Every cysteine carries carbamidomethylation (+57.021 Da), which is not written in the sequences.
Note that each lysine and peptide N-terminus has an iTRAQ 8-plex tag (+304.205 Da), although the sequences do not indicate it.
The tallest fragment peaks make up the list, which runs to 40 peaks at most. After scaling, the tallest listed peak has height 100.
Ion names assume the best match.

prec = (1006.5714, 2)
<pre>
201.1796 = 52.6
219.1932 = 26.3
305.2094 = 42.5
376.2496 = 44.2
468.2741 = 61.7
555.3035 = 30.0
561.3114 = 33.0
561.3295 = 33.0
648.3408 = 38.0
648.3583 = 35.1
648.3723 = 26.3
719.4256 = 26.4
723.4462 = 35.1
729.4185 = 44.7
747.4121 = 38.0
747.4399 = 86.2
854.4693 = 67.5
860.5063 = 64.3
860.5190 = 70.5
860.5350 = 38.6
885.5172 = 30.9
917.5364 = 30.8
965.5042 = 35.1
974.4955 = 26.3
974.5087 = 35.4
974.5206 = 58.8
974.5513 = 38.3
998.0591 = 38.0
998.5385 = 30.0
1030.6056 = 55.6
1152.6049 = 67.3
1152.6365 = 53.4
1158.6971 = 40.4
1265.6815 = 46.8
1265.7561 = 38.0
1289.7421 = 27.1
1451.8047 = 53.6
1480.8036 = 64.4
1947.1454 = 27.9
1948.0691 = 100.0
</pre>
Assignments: 854.4693 is y5 | 1152.6365 is y8 +GLQ | 1451.8047 is y11 +SVI | 376.2496 is b1 +A | 561.3295 is b3 +GQ | 648.3583 is b4 +S | 747.4399 is b5 +V | 860.5190 is b6 +I | 917.5364 is b7 +G | 1030.6056 is b8 +L | 1158.6971 is b9 +Q | 1289.7421 is b10 +M | 965.5042 is y6-17 | 729.4185 is b5-18 | 998.0591 is precursor-17(2+)
Top hit: AGQSVIGLQMGTNK 99%
Calculated mass: 2011.1346 Da
Backbone bonds with an ion: 9 of 13
Taxon: Felis catus
Observed mass: 2011.128 Da

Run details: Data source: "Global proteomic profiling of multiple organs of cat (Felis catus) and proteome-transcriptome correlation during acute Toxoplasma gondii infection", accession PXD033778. The sample analysed here came from Felis catus. Experimental condition: time: 7 days post-infection. Digest: trypsin. Note that the instrument was TripleTOF 5600.